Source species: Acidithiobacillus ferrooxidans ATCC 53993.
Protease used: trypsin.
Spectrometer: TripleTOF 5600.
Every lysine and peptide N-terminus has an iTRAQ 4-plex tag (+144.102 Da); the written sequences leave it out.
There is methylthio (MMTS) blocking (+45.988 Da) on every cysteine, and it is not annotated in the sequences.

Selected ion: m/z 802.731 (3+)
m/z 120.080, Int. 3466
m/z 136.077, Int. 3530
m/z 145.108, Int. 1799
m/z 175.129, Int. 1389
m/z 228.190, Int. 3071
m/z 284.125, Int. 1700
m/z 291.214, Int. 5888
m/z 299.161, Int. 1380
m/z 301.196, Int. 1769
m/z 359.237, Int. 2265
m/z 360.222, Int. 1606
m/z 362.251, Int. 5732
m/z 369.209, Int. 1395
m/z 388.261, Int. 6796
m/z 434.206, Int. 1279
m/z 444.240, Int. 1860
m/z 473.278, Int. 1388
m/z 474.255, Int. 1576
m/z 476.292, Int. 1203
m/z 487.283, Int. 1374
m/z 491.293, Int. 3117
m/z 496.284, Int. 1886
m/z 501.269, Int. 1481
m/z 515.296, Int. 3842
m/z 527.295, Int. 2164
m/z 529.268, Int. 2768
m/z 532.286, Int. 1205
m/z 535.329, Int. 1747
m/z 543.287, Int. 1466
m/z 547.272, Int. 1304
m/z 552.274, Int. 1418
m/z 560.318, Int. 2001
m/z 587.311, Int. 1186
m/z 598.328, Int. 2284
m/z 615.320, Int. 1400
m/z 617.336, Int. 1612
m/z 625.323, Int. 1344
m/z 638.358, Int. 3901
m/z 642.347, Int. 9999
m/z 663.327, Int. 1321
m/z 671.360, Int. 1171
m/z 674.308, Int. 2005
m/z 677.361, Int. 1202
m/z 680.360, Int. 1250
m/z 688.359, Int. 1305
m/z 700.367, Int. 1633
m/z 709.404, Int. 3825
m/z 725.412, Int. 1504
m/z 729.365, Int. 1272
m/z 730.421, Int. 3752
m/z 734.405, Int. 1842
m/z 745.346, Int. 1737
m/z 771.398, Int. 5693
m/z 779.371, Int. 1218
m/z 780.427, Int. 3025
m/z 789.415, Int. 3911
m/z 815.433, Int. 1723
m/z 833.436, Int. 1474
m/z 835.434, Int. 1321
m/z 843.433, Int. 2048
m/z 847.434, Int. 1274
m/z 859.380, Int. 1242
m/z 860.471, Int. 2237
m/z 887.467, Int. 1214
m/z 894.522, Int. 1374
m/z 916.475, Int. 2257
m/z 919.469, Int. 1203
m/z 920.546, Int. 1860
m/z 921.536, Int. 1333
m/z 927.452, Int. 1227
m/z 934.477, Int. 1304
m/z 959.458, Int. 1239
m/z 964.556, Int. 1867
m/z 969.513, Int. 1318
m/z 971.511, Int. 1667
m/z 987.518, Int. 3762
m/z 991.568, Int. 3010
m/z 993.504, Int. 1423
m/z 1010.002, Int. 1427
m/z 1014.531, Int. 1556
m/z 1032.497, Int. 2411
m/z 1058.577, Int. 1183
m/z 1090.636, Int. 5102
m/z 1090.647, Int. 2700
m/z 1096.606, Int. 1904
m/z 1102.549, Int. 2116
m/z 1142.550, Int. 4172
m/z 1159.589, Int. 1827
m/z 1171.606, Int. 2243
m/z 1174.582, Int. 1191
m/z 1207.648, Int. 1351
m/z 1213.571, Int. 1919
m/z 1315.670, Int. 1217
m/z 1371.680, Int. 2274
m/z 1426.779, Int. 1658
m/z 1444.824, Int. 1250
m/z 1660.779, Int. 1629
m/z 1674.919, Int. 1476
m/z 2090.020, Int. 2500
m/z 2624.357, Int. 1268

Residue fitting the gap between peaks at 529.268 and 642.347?
The separation is 113.079, consistent with leucine or isoleucine (L/I) at residue mass 113.084.

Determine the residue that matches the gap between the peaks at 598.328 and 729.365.
Subtraction gives 131.037, which matches the residue mass of methionine (M) (131.040).

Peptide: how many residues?
20 residues.

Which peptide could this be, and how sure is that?
1. TPEGLEYTGTAGNELMFIYR, 0.99

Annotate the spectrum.
b5 = 642.347, b6 = 771.398, y9 = 1142.550, imm Y = 136.077, imm F = 120.080, b4 = 529.268, y18(2+) = 1032.497, y4 = 598.328, y12 = 1371.680, y10 = 1213.571, cleaved tag = 145.108, y7 = 971.511, b15-NH3 = 1660.779, b7 = 934.477, y5 = 729.365, y17-NH3(2+) = 959.458